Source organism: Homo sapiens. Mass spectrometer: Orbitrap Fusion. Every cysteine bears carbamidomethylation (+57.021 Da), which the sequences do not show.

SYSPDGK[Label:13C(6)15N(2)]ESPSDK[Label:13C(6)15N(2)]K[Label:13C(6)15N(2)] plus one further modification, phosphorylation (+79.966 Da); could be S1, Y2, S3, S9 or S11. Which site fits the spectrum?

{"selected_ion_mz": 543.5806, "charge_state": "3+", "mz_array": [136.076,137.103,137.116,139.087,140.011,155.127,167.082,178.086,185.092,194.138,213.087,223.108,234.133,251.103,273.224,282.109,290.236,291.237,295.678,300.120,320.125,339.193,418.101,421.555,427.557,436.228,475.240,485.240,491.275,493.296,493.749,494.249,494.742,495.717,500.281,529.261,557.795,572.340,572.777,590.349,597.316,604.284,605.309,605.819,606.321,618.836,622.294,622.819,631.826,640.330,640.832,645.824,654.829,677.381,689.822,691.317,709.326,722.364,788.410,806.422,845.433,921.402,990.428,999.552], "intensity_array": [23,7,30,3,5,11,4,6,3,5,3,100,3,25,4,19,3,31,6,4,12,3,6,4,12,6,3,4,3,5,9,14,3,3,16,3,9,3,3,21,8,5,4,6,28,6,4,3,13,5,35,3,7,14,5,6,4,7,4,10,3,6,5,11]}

The answer is S3, corresponding to SYS[Phospho]PDGK[Label:13C(6)15N(2)]ESPSDK[Label:13C(6)15N(2)]K[Label:13C(6)15N(2)]. Localization to S3 is in line with b2 at 251.103 and y12^2+ at 689.822; localization to Y2 is not. b2 at 251.103 and y12^2+ at 689.822 will fit S3 but will not fit S1. Take y9^2+ at 500.281, y11^2+ at 606.321 and y6 at 677.381: this evidence fits S3 and not S9.

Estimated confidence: very strong
Ions assigned: 223.108 is a2 | 640.832 is y12-H3PO4^2+ | 291.237 is y2 | 137.116 is y1-H2O | 606.321 is y11^2+ | 251.103 is b2 | 136.076 is imm. Y | 590.349 is y5 | 282.109 is int. PSD-H2O | 500.281 is y9^2+ | 677.381 is y6 | 320.125 is b3-H3PO4 | 155.127 is y1 | 999.552 is y9 | 806.422 is y7 | 557.795 is y10^2+ | 597.316 is y11-H2O^2+ | 722.364 is y13-H3PO4^2+ | 418.101 is b3 | 436.228 is int. PSDK[Label:13C(6)15N(2)] | 295.678 is y5^2+ | 689.822 is y12^2+ | 194.138 is int. GK[Label:13C(6)15N(2)] | 493.296 is y4 | 273.224 is y2-H2O | 300.120 is int. PSD | 622.294 is int. PDGK[Label:13C(6)15N(2)]ES | 788.410 is y7-H2O | 167.082 is int. SP-H2O | 491.275 is y9-H2O^2+ | 213.087 is int. PD | 339.193 is y6^2+ | 572.340 is y5-H2O | 185.092 is int. SP